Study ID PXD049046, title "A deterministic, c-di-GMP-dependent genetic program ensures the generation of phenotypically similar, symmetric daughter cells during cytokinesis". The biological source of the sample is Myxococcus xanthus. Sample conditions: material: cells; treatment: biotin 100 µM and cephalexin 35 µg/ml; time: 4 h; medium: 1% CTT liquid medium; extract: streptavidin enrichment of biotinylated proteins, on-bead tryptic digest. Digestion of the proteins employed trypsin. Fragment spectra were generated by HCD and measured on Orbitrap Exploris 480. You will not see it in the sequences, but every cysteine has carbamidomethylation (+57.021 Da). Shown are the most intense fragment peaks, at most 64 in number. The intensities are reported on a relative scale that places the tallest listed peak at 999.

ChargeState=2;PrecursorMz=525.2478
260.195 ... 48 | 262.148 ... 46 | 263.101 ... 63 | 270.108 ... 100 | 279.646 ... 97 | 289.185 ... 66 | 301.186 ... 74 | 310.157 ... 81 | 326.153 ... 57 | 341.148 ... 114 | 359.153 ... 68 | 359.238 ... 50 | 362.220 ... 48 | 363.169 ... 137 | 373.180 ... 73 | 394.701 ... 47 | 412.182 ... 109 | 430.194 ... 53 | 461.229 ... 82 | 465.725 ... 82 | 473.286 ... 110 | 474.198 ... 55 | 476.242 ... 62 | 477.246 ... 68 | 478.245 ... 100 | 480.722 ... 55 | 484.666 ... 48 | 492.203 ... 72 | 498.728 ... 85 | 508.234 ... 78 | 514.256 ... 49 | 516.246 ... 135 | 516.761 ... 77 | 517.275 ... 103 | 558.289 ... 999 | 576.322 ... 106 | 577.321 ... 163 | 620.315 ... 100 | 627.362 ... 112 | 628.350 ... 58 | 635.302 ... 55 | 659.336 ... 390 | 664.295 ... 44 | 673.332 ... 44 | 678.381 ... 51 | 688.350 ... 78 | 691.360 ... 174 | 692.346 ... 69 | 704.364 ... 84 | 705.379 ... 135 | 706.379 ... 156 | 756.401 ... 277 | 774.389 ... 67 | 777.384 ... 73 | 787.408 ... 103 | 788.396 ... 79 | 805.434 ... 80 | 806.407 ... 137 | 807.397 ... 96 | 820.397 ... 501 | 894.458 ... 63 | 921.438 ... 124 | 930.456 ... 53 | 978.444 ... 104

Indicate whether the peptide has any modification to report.
Negative.

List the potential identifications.
AGDFTPGDAAK
ID confidence: 99%

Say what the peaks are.
270.108 -> internal-PGD | 279.646 -> y6^2 | 289.185 -> y3 | 394.701 -> y8-H2O^2 | 412.182 -> internal-PGDAA | 461.229 -> y5 | 474.198 -> b5-H2O | 480.722 -> y10-H2O^2 | 492.203 -> b5 | 516.246 -> parent-H2O^2 | 558.289 -> y6 | 659.336 -> y7 | 788.396 -> y8-H2O | 806.407 -> y8 | 921.438 -> y9 | 978.444 -> y10
Probably mixed in: TQEAM(ox)NAIR, charge 2, m/z 525.25; its peaks: 359.153 -> b3 | 359.238 -> y3 | 430.194 -> b4 | 620.315 -> y5 | 820.397 -> y7